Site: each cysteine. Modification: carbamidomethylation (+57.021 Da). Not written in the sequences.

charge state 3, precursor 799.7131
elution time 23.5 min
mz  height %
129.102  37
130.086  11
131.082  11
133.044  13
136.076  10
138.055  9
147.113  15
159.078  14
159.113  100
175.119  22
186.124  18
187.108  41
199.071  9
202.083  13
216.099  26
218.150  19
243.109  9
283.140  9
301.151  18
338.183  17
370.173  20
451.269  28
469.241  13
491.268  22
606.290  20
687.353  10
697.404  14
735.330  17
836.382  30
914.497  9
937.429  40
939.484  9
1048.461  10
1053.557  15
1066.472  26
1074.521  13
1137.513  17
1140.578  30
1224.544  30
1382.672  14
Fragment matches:
129.102 → y1-H2O
130.086 → y1-NH3
131.082 → int SA-CO
133.044 → immonium C(cam)
147.113 → y1
159.078 → int SA
159.113 → a2
186.124 → int GK
187.108 → b2
202.083 → int NS
218.150 → y2
283.140 → b3-H2O
301.151 → b3
370.173 → b4-H2O
469.241 → b5-H2O
491.268 → y4
606.290 → y5
735.330 → y6
836.382 → y7
914.497 → b9
937.429 → y8
1048.461 → y9-H2O
1066.472 → y9
1074.521 → b10
1137.513 → y10
1224.544 → y11
First choice: SVNSVGKIECVSAETTEDCIAK (99%)
PTMs: only the fixed ones
Theoretical neutral mass: 2396.1199 Da
Protein match: Serotransferrin (TF, P02787)
Measured neutral mass: 2396.117 Da
Termini: one end was not made by the enzyme
Residues whose order the peaks leave open: S1-V2, S4-E9, C19-I20

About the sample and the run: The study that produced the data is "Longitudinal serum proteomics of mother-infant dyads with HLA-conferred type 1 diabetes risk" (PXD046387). Sample species: Homo sapiens. Recorded for this sample: material: serum; clinical group: HLA-conferred type 1 diabetes risk; time: time of delivery. The digest was prepared with trypsin. Data were collected with HCD fragmentation on Q Exactive HF.